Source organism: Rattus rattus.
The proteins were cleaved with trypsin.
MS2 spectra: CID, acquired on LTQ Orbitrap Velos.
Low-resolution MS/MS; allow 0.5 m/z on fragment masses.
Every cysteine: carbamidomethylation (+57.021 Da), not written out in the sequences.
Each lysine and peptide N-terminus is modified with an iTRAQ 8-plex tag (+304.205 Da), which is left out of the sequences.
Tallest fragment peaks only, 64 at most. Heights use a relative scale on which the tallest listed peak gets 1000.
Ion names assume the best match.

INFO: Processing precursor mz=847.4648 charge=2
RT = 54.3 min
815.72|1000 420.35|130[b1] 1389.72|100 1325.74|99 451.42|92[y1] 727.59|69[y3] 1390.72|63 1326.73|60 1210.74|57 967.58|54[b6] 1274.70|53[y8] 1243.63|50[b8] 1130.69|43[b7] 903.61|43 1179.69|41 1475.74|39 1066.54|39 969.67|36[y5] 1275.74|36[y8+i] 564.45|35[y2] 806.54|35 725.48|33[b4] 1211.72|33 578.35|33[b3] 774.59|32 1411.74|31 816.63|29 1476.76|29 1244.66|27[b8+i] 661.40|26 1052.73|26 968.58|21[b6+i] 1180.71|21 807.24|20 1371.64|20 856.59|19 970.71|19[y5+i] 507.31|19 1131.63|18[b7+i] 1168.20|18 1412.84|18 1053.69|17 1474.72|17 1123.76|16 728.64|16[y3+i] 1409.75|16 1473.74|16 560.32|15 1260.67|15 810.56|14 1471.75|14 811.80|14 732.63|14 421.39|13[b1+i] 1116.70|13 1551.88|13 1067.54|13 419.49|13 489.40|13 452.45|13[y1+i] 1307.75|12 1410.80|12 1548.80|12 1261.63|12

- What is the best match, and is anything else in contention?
  DSAM[+15.9949]LEYLK - 99%